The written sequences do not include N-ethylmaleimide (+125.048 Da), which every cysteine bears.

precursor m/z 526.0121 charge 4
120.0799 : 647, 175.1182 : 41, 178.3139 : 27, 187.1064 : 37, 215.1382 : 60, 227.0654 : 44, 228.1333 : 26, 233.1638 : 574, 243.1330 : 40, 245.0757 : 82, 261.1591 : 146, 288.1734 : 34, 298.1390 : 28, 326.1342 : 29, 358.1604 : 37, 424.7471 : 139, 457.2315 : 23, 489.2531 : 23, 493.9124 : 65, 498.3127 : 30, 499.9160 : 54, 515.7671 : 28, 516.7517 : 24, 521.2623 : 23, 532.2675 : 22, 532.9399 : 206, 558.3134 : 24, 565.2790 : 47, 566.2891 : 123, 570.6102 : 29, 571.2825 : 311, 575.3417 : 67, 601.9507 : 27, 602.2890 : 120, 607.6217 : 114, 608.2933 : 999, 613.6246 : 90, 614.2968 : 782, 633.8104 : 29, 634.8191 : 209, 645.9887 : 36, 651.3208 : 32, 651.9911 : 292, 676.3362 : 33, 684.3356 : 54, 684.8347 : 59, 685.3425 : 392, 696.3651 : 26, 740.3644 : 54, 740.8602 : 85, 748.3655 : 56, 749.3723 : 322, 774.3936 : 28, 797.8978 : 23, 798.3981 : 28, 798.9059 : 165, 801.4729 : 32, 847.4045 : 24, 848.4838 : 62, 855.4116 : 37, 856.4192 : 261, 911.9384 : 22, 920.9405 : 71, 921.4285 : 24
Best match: FLEDVQTHTQCVPFRR
Probability: 99%
Not ruled out: nothing close
Mods: only the fixed ones; Formula: C93H141N27O27S; Bond coverage: 11 of 15; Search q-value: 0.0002
Ions assigned:
  175.1182 y1+
  575.3417 y4+
  288.1734 y4++
  515.7671 y7++
  566.2891 y8++
  634.8191 y9++
  685.3425 y10++
  457.2315 y10+++
  749.3723 y11++
  499.9160 y11+++
  798.9059 y12++
  532.9399 y12+++
  856.4192 y13++
  571.2825 y13+++
  920.9405 y14++
  614.2968 y14+++
  651.9911 y15+++
  261.1591 b2+
  558.3134 y4-NH3+
  676.3362 y10-H2O++
  740.3644 y11-H2O++
  740.8602 y11-NH3++
  911.9384 y14-H2O++
  233.1638 a2+
  215.1382 internal-LE-CO
  227.0654 internal-ED-H2O
  228.1333 internal-VQ
  243.1330 internal-LE
  245.0757 internal-ED
  358.1604 internal-LED
  120.0799 imm. F

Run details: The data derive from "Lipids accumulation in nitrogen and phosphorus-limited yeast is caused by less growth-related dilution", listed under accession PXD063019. Species in the dataset: Yarrowia lipolytica and Rhodotorula toruloides. Experimental condition: strain: IFO0880; material: cells; method: label-free data-dependent acquisition, Orbitrap Fusion Lumos. Cleavage enzyme: trypsin. The spectra were recorded with HCD fragmentation.